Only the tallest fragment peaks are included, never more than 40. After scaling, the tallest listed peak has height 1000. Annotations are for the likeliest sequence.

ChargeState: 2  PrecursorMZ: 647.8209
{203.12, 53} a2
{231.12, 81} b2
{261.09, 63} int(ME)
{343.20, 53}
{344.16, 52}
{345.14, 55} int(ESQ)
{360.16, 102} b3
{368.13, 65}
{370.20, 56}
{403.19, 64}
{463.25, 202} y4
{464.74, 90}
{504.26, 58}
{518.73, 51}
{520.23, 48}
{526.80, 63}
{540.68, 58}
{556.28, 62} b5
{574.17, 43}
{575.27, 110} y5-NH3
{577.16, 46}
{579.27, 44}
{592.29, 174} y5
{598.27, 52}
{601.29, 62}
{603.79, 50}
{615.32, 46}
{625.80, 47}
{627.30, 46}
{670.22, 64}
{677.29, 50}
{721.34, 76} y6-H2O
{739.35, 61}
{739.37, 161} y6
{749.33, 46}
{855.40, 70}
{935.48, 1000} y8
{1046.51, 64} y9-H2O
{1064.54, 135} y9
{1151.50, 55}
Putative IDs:
#1 VMEPVFESQTK | 99%
Mods: none | Elemental formula: C57H91N13O19S | Calculated monoisotopic mass: 1293.6275 Da | Share of listed intensity explained: 62% | Measured neutral mass: 1293.627 Da

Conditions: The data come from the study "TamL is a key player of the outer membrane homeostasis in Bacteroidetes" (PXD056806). The biological material was derived from Flavobacterium johnsoniae. Experimental condition: medium: CYE medium. Digestion of the proteins employed trypsin. The mass spectrometer used for acquisition was timsTOF Pro.